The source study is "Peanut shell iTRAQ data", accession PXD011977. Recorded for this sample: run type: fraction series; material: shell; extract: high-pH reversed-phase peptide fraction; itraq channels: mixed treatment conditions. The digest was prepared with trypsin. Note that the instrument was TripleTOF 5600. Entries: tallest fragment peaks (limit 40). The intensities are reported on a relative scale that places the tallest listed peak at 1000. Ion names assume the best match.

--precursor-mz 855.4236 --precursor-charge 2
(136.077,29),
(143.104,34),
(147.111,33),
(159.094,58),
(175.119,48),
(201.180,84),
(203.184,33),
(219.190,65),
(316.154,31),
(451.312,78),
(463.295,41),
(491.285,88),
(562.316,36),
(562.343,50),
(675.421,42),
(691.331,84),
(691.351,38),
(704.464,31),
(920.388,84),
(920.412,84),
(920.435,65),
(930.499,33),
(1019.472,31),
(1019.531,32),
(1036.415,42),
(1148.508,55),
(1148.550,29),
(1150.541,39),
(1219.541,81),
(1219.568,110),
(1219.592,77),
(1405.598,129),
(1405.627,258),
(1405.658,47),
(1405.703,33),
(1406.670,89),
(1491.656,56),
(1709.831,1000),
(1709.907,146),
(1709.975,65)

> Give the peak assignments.
- y1+, 175.119
- y5+, 691.331
- y7+, 920.412
- y9+, 1148.508
- y10+, 1219.541
- b1+, 491.285
- b2+, 562.316
- b3+, 675.421
- b7+, 1150.541
- a1+, 463.295
- p+, 1709.831
- immonium W, 159.094

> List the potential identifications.
- (itraq8)-WAIDNDMWQAR: almost certain, 99%

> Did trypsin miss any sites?
No site was missed.